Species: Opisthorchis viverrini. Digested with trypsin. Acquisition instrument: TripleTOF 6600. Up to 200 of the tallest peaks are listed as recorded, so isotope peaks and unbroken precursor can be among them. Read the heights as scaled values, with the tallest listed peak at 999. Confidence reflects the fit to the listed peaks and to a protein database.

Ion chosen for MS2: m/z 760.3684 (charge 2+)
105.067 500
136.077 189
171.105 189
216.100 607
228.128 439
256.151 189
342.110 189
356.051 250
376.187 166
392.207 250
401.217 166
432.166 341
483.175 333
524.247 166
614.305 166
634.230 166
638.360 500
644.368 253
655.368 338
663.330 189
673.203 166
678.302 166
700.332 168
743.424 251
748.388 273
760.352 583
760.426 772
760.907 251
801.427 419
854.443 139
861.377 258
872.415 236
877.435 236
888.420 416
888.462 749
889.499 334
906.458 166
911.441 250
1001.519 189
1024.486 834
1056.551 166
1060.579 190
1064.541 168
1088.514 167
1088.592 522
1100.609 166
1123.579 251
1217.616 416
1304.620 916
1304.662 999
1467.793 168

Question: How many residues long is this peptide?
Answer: Its length is 14 residues.

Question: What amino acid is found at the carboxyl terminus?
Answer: Residue: lysine (K).

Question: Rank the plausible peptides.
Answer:
1. SQSESISYFVSSAK: 0.99

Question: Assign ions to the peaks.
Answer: imm Y 136.077, b2+ 216.100, y4+ 392.207, y7++ 401.217, b4+ 432.166, y6+ 638.360, y7+ 801.427, y8+ 888.462, y9+ 1001.519, y10+ 1088.592, y11+ 1217.616, y12+ 1304.620